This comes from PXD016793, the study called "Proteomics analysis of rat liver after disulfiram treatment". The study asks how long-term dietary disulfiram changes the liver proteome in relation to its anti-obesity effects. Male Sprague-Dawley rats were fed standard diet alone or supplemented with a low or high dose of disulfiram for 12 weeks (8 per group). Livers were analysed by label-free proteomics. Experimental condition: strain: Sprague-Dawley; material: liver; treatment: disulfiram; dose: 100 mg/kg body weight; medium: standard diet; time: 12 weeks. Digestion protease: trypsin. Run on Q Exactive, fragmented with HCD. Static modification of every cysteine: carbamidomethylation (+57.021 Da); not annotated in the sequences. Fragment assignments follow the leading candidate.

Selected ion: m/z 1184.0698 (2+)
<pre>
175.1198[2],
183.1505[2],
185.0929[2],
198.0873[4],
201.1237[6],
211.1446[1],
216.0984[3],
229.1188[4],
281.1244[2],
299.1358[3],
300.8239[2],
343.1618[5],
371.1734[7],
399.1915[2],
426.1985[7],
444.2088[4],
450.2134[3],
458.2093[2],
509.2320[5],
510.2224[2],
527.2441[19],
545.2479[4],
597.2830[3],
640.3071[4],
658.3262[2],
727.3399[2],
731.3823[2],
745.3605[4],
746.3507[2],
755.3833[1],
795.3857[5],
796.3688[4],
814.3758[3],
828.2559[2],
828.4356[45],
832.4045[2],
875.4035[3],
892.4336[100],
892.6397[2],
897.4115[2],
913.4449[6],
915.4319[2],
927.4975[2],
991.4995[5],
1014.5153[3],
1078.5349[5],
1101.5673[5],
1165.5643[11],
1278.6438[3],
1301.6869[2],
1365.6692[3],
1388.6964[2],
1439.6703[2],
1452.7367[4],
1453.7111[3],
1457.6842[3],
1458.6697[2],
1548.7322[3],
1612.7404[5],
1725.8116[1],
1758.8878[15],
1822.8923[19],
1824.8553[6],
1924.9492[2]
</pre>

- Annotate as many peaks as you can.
  175.1198 y1 +R | 450.2134 y3 +QM[+15.9949] | 597.2830 y4 +F | 795.3857 y6 +PT | 892.4336 y7 +P | 991.4995 y8 +V | 1078.5349 y9 +S | 1165.5643 y10 +S | 1278.6438 y11 +L | 1365.6692 y12 +S | 1452.7367 y13 +S | 1612.7404 y14 +C | 1725.8116 y15 +I | 1822.8923 y16 +P | 229.1188 b2 +DI | 343.1618 b3 +N | 444.2088 b4 +T | 545.2479 b5 +T | 755.3833 b7 +PI | 915.4319 b8 +C | 731.3823 y6-64 | 828.4356 y7-64 | 875.4035 y7-17 | 1101.5673 y10-64 | 1301.6869 y12-64 | 1758.8878 y16-64 | 426.1985 b4-18 | 527.2441 b5-18 | 897.4115 b8-18 | 1457.6842 b14-18 | 1458.6697 b14-17 | 201.1237 a2 | 183.1505 int(PI-28) | 198.0873 int(NT-18) | 211.1446 int(PI) | 216.0984 int(NT) | 371.1734 int(PIC) | 458.2093 int(PICS) | 658.3262 int(PICSSL)

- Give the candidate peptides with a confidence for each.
  DINTTPICSSLSSVPPTFQM[+15.9949]R
How sure: near certain

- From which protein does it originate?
  Cytochrome P450 2C13, male-specific (Cyp2c13, P20814), residues 466 to 486.

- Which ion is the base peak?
  For m/z 892.4336, the assignment is y7: the last 7 residues (PPTFQMR), charge 1+.

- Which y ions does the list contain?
  y1, y3, y4, y6, y7, y8, y9, y10, y11, y12, y13, y14, y15 and y16.